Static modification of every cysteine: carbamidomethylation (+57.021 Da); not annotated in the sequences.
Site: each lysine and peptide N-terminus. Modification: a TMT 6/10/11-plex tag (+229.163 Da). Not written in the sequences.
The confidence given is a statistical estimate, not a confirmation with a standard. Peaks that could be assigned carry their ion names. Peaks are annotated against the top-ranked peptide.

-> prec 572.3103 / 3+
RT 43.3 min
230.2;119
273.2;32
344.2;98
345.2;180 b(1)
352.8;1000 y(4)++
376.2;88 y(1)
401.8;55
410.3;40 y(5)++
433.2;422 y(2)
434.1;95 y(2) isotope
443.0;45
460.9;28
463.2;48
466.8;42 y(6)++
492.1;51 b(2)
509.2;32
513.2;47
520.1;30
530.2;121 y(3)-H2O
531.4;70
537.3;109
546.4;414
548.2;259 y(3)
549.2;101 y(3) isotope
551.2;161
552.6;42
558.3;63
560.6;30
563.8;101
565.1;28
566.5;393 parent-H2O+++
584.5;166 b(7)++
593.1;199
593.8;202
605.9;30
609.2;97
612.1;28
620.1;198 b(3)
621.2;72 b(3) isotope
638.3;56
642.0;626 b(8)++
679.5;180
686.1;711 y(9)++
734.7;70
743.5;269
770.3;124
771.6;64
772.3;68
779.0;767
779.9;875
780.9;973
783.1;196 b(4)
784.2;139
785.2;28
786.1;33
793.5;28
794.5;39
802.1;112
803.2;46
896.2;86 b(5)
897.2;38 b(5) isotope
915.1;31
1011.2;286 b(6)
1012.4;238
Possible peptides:
1) DFQYIDRDGK (very strong)
Calculated mass: 1713.9092 Da
Error: -0.1 ppm
Explained intensity: 45%
Bond coverage: 9 of 9
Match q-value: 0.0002

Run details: The sample analysed here came from Mus musculus. Digestion of the proteins employed trypsin. Fragmentation | CID. Expect fragment mass errors of up to 0.5 m/z.